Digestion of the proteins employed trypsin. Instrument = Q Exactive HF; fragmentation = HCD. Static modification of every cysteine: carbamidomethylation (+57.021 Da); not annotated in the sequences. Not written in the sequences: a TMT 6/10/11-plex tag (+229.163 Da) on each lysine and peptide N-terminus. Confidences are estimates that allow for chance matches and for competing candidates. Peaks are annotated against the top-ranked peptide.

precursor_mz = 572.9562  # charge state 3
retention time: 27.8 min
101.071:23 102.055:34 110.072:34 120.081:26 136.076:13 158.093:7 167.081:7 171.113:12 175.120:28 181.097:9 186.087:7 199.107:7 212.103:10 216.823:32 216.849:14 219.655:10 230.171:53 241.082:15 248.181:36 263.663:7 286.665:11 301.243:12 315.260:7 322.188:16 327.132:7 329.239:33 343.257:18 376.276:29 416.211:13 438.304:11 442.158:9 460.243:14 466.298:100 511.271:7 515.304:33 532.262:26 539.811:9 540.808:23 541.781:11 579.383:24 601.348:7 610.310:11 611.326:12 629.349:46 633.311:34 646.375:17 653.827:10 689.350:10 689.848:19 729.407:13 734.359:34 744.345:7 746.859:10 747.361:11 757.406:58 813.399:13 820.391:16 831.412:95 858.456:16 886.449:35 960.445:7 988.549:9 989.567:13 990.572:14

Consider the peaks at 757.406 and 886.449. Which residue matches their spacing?
The step is 129.043; glutamate (E) has residue mass 129.043 and matches it.

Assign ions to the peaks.
175.120: y1 +R, 532.262: y4 +GNW, 633.311: y5 +T, 734.359: y6 +T, 831.412: y7 +P, 416.211: y7^2, 960.445: y8 +E, 343.257: b1 +I, 515.304: b3 +GD, 629.349: b5 +GG, 757.406: b6 +Q, 886.449: b7 +E, 158.093: y1-NH3, 813.399: y7-H2O, 315.260: a1, 601.348: a5, 729.407: a6, 858.456: a7, 101.071: immonium Q, 102.055: immonium E, 230.171: whole tag

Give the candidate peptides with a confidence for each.
IGDGGQEPTTGNWR, probability 0.99

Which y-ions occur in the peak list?
y1, y4, y5, y6, y7 and y8.

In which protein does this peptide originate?
Dynamin-1-like protein (Dnm1l, O35303), residues 596 to 609.